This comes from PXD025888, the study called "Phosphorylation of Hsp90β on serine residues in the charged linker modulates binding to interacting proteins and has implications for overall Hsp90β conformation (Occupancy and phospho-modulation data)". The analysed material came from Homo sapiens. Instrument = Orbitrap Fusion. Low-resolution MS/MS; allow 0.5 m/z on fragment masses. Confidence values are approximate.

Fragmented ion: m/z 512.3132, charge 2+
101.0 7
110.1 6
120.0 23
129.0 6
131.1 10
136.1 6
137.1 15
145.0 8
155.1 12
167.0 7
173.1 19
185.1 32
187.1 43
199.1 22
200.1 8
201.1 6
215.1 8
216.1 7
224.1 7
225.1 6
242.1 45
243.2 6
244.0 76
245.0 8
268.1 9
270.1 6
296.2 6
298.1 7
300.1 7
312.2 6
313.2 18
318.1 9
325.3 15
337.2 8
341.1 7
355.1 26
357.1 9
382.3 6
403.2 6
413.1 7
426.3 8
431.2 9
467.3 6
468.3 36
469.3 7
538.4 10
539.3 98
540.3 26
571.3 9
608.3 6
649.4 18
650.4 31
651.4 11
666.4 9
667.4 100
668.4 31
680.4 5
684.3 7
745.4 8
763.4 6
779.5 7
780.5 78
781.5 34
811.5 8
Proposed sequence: SGVLQALLGR(+10)
Assignment confidence: high, 99%
Calculated monoisotopic mass: 1022.6112 Da
Mass error: +0.6 ppm
Bond coverage: 8 of 9
Protein: Mitochondrial Rho GTPase 1 (RHOT1, Q8IXI2)
Taxon: Homo sapiens
Measured neutral mass: 1022.612 Da
Residues the ladder does not order: S1-G2
Peak assignments:
mz,ion
667.4,y6
539.3,y5
780.5,y7
244.0,b3
242.1,y2
468.3,y4
781.5,y7 isotope
185.1,y1
668.4,y6 isotope
650.4,y6-NH3
355.1,y3
540.3,y5 isotope
357.1,b4
337.2,y3-H2O
145.0,b2
811.5,a9
167.0,y1-H2O
469.3,y4 isotope
224.1,y2-H2O
763.4,y7-NH3
467.3,b5-H2O